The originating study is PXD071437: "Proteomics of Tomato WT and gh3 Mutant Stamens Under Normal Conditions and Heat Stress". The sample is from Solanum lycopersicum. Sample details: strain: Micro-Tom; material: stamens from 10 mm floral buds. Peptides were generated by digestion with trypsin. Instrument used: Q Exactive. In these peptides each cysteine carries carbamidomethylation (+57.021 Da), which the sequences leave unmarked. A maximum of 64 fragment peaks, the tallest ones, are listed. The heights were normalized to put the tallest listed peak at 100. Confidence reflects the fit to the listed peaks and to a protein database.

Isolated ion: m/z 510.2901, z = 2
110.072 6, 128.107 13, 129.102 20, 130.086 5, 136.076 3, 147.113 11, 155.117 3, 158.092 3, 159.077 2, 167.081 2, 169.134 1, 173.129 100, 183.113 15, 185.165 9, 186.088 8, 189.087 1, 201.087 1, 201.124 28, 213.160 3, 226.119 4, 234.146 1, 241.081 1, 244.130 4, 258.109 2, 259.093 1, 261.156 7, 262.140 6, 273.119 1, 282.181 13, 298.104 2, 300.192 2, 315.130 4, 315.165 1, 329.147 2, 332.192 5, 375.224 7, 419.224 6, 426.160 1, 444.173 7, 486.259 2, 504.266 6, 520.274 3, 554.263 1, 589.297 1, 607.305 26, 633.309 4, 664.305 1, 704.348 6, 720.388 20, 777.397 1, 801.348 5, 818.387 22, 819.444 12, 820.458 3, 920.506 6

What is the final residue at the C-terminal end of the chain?
Lysine, i.e. K.

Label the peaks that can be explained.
{"147.113": "y1 +K", "261.156": "y2 +N", "332.192": "y3 +A", "419.224": "y4 +S", "520.274": "y5 +T", "607.305": "y6 +S", "720.388": "y7 +I", "920.506": "y9 +TV", "201.124": "b2 +VT", "300.192": "b3 +V", "129.102": "y1-H2O", "130.086": "y1-NH3", "244.130": "y2-NH3", "315.165": "y3-NH3", "589.297": "y6-H2O", "183.113": "b2-H2O", "282.181": "b3-H2O", "173.129": "a2", "158.092": "internal AN-CO", "159.077": "internal SA", "185.165": "internal VI-CO", "186.088": "internal AN", "189.087": "internal ST", "213.160": "internal VI", "273.119": "internal SAN"}

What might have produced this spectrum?
VTVISTSANK
ID confidence: 0.99